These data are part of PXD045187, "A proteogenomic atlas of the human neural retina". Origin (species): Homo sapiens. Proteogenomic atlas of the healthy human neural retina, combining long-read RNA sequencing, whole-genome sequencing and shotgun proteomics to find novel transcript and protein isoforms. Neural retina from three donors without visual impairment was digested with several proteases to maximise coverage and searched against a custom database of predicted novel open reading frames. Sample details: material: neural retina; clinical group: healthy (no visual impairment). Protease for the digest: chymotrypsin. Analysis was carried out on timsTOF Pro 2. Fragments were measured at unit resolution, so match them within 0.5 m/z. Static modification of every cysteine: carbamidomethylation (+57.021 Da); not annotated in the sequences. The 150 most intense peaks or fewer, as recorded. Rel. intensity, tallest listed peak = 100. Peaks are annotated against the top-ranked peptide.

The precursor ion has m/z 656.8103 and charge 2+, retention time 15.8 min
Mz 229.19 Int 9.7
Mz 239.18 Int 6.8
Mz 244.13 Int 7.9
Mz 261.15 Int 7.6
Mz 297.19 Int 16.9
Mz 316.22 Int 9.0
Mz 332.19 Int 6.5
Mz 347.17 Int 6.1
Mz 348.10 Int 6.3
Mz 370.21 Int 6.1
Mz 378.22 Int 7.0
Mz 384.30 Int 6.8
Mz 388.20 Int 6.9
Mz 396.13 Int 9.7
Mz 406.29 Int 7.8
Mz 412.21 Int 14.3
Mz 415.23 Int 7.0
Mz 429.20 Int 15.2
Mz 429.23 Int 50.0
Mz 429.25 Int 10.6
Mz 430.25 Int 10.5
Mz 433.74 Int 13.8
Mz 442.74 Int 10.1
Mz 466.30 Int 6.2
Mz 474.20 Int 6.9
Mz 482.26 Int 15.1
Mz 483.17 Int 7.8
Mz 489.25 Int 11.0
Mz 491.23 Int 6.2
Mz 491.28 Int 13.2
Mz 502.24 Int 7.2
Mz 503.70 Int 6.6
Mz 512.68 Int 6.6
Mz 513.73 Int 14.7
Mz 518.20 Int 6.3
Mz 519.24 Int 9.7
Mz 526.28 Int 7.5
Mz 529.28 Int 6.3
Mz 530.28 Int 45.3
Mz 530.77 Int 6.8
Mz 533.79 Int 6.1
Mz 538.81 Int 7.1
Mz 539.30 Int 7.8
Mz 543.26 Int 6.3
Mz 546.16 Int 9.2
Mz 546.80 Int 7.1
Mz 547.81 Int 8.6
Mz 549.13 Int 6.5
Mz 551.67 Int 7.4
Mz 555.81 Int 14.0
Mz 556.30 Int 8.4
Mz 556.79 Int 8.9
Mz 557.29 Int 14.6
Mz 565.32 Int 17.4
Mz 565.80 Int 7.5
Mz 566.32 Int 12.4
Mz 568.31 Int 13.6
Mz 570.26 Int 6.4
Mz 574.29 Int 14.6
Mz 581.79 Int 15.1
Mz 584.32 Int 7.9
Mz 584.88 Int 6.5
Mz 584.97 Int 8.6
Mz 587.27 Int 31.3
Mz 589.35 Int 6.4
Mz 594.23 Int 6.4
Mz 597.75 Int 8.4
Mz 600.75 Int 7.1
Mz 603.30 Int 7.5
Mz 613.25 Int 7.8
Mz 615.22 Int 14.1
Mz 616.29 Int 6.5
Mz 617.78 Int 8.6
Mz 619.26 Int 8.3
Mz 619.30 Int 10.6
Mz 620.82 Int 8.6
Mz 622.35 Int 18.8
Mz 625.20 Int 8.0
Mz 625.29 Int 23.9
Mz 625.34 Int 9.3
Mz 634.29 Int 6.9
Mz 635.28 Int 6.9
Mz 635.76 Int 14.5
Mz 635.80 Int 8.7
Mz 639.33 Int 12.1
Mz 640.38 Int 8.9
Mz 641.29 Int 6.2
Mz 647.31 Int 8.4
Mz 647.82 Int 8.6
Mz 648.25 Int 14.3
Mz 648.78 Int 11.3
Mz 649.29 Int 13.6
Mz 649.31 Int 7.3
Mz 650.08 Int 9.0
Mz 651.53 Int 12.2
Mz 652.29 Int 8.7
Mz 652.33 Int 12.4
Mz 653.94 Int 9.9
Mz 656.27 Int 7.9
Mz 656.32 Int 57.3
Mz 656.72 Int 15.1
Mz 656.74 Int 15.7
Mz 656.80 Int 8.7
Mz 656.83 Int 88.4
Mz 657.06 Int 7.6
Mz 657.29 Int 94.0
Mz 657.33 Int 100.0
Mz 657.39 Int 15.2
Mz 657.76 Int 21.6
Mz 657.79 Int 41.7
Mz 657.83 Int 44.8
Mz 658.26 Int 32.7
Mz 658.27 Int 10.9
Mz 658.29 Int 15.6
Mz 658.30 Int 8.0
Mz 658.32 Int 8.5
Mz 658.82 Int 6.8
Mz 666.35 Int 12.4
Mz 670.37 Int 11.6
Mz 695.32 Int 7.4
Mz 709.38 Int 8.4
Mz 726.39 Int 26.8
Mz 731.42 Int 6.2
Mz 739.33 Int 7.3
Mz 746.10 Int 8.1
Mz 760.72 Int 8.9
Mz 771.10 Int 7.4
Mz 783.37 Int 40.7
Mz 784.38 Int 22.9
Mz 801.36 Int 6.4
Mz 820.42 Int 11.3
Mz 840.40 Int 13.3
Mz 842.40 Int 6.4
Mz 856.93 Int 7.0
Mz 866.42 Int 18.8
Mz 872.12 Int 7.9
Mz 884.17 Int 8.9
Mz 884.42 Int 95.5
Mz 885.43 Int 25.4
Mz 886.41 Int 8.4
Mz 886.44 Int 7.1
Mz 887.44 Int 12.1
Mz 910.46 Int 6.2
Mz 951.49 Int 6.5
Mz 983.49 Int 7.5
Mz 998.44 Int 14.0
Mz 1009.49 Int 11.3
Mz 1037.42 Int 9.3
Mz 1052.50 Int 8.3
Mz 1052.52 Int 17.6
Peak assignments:
261.15	y2 +QN
332.19	y3 +A
429.23	y4 +P
530.28	y5 +T
726.39	y7 +PV
910.46	y9 +PS
316.22	b3 +M[+15.9949]AP
587.27	b6 +SPS
783.37	b8 +PV
884.42	b9 +T
1052.52	b11 +PA
244.13	y2-NH3
412.21	y4-NH3
709.38	y7-NH3
482.26	b5-H2O
666.35	b7-H2O
866.42	b9-H2O
647.82	parent-H2O++
784.38	b8 M+1
885.43	b9 M+1
Plausible peptides:
* M[+15.9949]APSPSPVTPAQN (probable, 90%)
Matched intensity: 22% | Bond coverage: 7 of 12 | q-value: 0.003 | Measured neutral mass: 1311.606 Da | Residues the ladder does not order: M1-P3, P5-S6, P7-V8, Q12-N13